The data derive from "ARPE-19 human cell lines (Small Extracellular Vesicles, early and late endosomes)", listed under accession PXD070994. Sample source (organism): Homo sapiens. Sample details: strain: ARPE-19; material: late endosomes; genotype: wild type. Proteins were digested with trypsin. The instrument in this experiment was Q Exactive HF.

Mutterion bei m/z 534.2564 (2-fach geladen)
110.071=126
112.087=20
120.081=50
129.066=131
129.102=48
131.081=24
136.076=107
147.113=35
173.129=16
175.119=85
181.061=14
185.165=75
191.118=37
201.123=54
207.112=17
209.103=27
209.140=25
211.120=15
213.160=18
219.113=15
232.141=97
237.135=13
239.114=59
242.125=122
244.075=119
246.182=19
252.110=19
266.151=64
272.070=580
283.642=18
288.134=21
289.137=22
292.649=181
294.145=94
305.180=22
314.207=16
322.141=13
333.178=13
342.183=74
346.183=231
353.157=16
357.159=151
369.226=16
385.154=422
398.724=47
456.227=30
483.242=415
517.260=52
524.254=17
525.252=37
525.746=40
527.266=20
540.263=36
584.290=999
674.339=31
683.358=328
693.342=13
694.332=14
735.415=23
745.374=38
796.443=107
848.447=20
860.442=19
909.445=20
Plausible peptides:
* [-17.0265]-QC[+57.0215]LVTHNGR [firm]
Modifications: cyclisation to pyroglutamate on the N-terminus and carbamidomethylation on C2 | Precursor mass error: +0.4 ppm | Matched intensity: 80% | Cleavages seen: 7 of 8 | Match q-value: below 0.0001 | Stretches of unproven order: Q1-C2
Identified fragments:
110.071=126 <imm. H>
112.087=20 <imm. R-NH3>
120.081=50 <none>
129.066=131 <none>
129.102=48 <none>
131.081=24 <none>
136.076=107 <none>
147.113=35 <none>
173.129=16 <VT-CO internal>
175.119=85 <y(1)>
181.061=14 <none>
185.165=75 <LV-CO internal>
191.118=37 <none>
201.123=54 <VT internal>
207.112=17 <none>
209.103=27 <none>
209.140=25 <none>
211.120=15 <TH-CO internal>
213.160=18 <LV internal>
219.113=15 <none>
232.141=97 <y(2)>
237.135=13 <none>
239.114=59 <TH internal>
242.125=122 <y(4)++>
244.075=119 <a(2)>
246.182=19 <none>
252.110=19 <HN internal>
266.151=64 <none>
272.070=580 <b(2)>
283.642=18 <y(5)-H2O++>
288.134=21 <none>
289.137=22 <none>
292.649=181 <y(5)++>
294.145=94 <none>
305.180=22 <none>
314.207=16 <LVT internal>
322.141=13 <none>
333.178=13 <y(6)-H2O++>
342.183=74 <y(6)++>
346.183=231 <y(3)>
353.157=16 <b(6)-NH3++>
357.159=151 <a(3)>
369.226=16 <none>
385.154=422 <b(3)>
398.724=47 <y(7)++>
456.227=30 <none>
483.242=415 <y(4)>
517.260=52 <none>
524.254=17 <none>
525.252=37 <precursor-H2O++>
525.746=40 <precursor-NH3++>
527.266=20 <none>
540.263=36 <none>
584.290=999 <y(5)>
674.339=31 <none>
683.358=328 <y(6)>
693.342=13 <none>
694.332=14 <none>
735.415=23 <none>
745.374=38 <none>
796.443=107 <y(7)>
848.447=20 <none>
860.442=19 <none>
909.445=20 <none>